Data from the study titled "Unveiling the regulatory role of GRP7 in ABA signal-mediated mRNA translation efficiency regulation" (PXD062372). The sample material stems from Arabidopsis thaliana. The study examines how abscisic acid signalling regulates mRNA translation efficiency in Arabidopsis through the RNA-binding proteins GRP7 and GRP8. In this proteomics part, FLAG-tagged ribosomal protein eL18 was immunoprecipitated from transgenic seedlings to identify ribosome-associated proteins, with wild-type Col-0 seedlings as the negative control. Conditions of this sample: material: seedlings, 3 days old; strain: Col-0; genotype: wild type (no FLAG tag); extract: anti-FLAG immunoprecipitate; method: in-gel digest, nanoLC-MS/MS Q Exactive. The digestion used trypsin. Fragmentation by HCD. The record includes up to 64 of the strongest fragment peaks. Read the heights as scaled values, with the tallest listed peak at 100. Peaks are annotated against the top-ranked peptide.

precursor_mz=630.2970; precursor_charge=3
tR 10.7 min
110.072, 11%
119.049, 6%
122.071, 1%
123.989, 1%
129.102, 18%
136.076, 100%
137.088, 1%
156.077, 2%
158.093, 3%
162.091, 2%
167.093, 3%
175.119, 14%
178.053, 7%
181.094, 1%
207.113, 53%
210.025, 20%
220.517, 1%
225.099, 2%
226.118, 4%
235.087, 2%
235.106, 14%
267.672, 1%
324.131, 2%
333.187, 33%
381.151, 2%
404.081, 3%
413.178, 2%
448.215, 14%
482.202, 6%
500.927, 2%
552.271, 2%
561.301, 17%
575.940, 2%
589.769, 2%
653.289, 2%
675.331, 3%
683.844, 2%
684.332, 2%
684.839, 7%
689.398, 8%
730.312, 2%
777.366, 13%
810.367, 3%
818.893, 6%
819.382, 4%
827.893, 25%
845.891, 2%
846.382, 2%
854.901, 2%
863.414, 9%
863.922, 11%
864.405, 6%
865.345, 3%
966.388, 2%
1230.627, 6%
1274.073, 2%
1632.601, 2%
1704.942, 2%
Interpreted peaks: y1 (175.119); y3 (333.187); y4 (448.215); y5 (561.301); y6 (689.398); y11 (1230.627); y12^2 (684.332); y14^2 (777.366); y15^2 (827.893); y16^2 (863.414); y16^3 (575.940); b2 (235.106); y1-NH3 (158.093); y12-H2O^2 (675.331); y15-H2O^2 (818.893); y15-NH3^2 (819.382); y16-NH3^2 (854.901); a2 (207.113); internal-PQ (226.118); internal-GEH (324.131); immonium H (110.072); immonium Y (136.076); y16^2 iso1 (863.922)
Assignment: YATGEHPQGSD[Carbamidomethyl]KLDSAR 0.60; alternatively YATGEH[Carbamidomethyl]PQGSDKLDSAR 0.05
The fragments leave the site open.
Measured neutral mass: 1887.869 Da